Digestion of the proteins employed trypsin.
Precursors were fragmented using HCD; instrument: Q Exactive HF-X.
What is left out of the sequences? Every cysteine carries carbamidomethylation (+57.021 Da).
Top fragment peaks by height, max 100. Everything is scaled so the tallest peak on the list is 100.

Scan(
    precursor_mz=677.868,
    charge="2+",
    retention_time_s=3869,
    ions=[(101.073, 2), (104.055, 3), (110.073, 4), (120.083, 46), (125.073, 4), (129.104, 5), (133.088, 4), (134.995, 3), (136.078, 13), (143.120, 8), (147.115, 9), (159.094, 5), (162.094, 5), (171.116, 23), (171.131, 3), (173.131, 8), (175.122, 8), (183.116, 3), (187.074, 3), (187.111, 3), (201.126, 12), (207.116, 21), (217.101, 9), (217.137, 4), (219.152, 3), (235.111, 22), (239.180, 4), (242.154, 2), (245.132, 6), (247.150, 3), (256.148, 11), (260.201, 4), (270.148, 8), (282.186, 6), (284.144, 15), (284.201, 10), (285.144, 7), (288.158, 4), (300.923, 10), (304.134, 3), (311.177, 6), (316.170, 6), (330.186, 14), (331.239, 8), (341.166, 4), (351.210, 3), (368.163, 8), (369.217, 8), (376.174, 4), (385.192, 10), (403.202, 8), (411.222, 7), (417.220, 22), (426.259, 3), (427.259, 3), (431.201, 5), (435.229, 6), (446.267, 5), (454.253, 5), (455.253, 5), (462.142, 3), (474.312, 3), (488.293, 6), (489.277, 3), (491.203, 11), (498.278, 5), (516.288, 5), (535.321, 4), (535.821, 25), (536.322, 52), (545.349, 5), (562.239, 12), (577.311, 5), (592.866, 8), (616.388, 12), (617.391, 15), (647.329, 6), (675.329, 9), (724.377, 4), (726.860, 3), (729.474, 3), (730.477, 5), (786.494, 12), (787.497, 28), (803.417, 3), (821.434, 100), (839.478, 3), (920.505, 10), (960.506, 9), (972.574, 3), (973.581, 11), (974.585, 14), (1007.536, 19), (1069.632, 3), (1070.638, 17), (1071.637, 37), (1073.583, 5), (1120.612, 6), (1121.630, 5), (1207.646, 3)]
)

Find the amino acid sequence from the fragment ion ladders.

Precursor (2+) at m/z 677.868: neutral mass 1353.721 Da.

y series, C-terminal end first, starting from the mass of water plus a proton (19.018):
y1 147.115: +128.097 = K
y2 260.201: +113.086 = L/I
y3 331.239: +71.038 = A
y4 446.267: +115.028 = D
y5 577.311: +131.044 = M
y6 724.377: +147.066 = F
y7 821.434: +97.057 = P
y8 920.505: +99.071 = V
y9 1007.536: +87.031 = S
y10 1120.612: +113.076 = L/I
y11 1207.646: +87.034 = S
What is left from the last y ion to MH+: 147.08 = F

Start at 1.007 (a proton) and follow the b series from the N-terminus:
b2 235.111: +234.104 = a gap that fits A + Y, or F + S, or H + P (order open)
b4 435.229: +200.118 = a gap that fits L/I + S, or T + V (order open)

The matched peptide reads FSLSVPFMDALK and has a calculated mass of 1353.700 Da. The mass differences alone cannot distinguish L from I.

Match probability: 99%
Peak identities:
104.055 → immonium M
120.083 → immonium F
129.104 → y1-H2O+
147.115 → y1+
207.116 → a2+
217.101 → b2-H2O+
235.111 → b2+
260.201 → y2+
270.148 → int. SLS-H2O
288.158 → int. SLS
330.186 → b3-H2O+
331.239 → y3+
376.174 → int. PFM
411.222 → y7++
417.220 → b4-H2O+
431.201 → int. MDAL
435.229 → b4+
446.267 → y4+
491.203 → int. PFMD
516.288 → b5-H2O+
562.239 → int. PFMDA
577.311 → y5+
675.329 → int. PFMDAL
724.377 → y6+
803.417 → y7-H2O+
821.434 → y7+
920.505 → y8+
1007.536 → y9+
1120.612 → y10+
1207.646 → y11+